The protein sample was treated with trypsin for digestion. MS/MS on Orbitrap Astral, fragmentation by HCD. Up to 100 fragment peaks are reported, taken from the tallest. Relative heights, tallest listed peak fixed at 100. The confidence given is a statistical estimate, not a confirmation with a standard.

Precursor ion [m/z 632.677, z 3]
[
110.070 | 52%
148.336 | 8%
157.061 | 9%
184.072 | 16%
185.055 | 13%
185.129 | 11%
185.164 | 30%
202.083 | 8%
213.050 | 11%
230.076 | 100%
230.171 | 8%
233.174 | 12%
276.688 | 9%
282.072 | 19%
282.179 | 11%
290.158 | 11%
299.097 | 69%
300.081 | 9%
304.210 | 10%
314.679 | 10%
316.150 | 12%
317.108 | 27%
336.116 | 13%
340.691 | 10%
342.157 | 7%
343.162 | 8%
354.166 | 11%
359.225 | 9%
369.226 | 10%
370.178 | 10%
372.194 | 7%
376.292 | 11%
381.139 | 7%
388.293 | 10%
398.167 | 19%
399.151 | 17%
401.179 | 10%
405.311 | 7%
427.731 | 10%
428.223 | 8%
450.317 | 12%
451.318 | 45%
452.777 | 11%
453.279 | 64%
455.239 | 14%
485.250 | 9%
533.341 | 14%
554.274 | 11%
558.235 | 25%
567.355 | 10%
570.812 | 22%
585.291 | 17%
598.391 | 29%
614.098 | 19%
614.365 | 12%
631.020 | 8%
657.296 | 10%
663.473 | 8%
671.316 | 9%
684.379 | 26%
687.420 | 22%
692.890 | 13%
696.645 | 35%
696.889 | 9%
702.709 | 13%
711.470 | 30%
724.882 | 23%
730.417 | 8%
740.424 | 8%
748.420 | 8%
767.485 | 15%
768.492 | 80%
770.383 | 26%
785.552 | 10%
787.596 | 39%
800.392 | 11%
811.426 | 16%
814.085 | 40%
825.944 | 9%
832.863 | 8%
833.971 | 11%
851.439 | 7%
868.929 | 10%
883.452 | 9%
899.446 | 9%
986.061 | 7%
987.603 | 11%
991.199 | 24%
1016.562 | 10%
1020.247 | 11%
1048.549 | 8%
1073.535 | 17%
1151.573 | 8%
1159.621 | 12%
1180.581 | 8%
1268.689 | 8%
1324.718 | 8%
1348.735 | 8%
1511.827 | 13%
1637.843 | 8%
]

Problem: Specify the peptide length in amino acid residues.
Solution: Length: 14 residues.

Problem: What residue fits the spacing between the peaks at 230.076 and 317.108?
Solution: A residue mass of 87.032, that of serine (S), matches the observed gap of 87.032.

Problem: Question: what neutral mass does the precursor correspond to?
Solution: 1895.009 Da, from (m/z − 1.00728) × 3.

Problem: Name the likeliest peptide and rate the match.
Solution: NDSVIVDTFHGLFK(tmtpro)
ID confidence: 99%

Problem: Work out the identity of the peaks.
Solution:
| m/z | ion |
|---|---|
| 451.32 | y1 |
| 598.39 | y2 |
| 711.47 | y3 |
| 768.49 | y4 |
| 453.28 | y5 2+ |
| 1268.69 | y8 |
| 684.38 | y9 2+ |
| 833.97 | y12 2+ |
| 230.08 | b2 |
| 317.11 | b3 |
| 213.05 | b2-NH3 |
| 299.10 | b3-H2O |
| 300.08 | b3-NH3 |
| 398.17 | b4-H2O |
| 399.15 | b4-NH3 |
| 202.08 | a2 |
| 316.15 | int(VDT) |
| 342.16 | int(FHG) |
| 455.24 | int(FHGL) |
| 110.07 | imm. H |

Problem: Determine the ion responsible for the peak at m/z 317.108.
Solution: What appears at m/z 317.108 is b3, namely the first 3 residues (NDS), charge 1+.